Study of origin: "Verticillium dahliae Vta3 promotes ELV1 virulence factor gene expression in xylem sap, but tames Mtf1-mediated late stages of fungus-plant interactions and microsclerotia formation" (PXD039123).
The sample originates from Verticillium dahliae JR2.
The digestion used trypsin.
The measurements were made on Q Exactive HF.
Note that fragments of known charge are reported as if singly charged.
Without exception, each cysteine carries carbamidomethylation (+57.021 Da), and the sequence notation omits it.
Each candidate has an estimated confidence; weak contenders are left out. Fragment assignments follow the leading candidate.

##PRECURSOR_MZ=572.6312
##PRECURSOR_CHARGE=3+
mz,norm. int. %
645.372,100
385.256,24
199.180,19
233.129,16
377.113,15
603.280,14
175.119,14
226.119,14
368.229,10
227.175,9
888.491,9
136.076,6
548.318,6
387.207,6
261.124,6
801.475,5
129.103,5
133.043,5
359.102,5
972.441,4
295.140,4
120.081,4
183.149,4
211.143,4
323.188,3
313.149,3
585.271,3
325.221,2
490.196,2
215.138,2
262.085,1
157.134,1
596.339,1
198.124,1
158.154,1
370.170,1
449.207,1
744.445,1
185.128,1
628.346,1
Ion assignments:
- y1+ +R, 175.119
- y3+ +PL, 385.256
- y4+ +Y, 548.318
- y5+ +P, 645.372
- y5++, 323.188
- y6+ +V, 744.445
- y8+ +SG, 888.491
- b2+ +II, 227.175
- b3+ +C, 387.207
- b5+ +TD, 603.280
- b9+, 972.441
- y3-NH3+, 368.229
- y5-NH3+, 628.346
- b5-H2O+, 585.271
- a2+, 199.180
- internal-PL-CO, 183.149
- internal-PQ-CO, 198.124
- internal-PL, 211.143
- internal-PQ, 226.119
- internal-PY-CO, 233.129
- internal-PY, 261.124
- internal-CT, 262.085
- internal-PQS-H2O, 295.140
- internal-PQS, 313.149
- internal-CTD-H2O, 359.102
- internal-PQSG, 370.170
- internal-CTD, 377.113
- internal-ICTD, 490.196
- imm(C(cam)), 133.043
- imm(Y), 136.076
Best hit: IICTDPQSGVPYPLR [near certain]
Mass error: +0.3 ppm
Matched intensity: 93%
Residues whose order the peaks leave open: T4-D5, P6-Q7, S8-G9, P13-L14